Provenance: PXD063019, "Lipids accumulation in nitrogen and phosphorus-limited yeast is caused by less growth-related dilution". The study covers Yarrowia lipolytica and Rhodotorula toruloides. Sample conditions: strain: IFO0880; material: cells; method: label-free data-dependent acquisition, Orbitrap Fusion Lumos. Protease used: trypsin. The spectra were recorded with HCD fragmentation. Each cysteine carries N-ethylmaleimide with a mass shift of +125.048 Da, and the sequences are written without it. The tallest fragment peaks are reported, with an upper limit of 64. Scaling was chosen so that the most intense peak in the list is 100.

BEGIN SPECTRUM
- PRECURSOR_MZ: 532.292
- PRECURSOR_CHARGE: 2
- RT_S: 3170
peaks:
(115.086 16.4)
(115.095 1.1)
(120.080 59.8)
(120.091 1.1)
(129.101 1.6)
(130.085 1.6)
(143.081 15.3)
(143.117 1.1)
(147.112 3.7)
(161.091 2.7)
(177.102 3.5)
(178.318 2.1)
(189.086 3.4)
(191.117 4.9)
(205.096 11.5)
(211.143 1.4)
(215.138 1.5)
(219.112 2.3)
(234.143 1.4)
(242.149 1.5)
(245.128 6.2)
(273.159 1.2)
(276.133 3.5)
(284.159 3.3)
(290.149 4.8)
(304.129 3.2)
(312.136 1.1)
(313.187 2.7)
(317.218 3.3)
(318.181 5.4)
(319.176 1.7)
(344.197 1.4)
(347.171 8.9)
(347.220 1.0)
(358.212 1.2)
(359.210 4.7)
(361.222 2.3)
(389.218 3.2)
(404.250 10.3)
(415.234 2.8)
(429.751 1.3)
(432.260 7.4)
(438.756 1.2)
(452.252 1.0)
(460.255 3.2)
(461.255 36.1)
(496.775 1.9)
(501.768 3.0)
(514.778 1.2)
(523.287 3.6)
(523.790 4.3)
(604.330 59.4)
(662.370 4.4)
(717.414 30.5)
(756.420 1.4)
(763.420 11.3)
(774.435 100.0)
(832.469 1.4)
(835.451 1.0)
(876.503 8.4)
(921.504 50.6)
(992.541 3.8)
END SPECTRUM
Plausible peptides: {"AAFGLAESGLK": "99%"}
Modifications: none; Formula: C48H78N12O15; Calculated mass: 1062.5710 Da; Intensity explained: 86%; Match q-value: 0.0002; Observed mass: 1062.569 Da
Fragment annotation:
- 115.086: a2
- 120.080: immonium F
- 129.101: y1-18
- 130.085: y1-17
- 143.081: b2
- 147.112: y1
- 177.102: internal-FG-28
- 191.117: internal-AF-28
- 205.096: internal-FG
- 219.112: internal-AF
- 242.149: internal-GLA
- 276.133: internal-AFG
- 290.149: b3
- 317.218: y3
- 318.181: internal-FGL
- 319.176: a4
- 347.171: b4
- 359.210: y7^2
- 389.218: internal-AFGL
- 404.250: y4
- 432.260: a5
- 452.252: y9-18^2
- 460.255: b5
- 461.255: y9^2
- 496.775: y10^2
- 523.287: precursor-18^2
- 523.790: precursor-18^2 isotope
- 604.330: y6
- 717.414: y7
- 756.420: y8-18
- 774.435: y8
- 921.504: y9
- 992.541: y10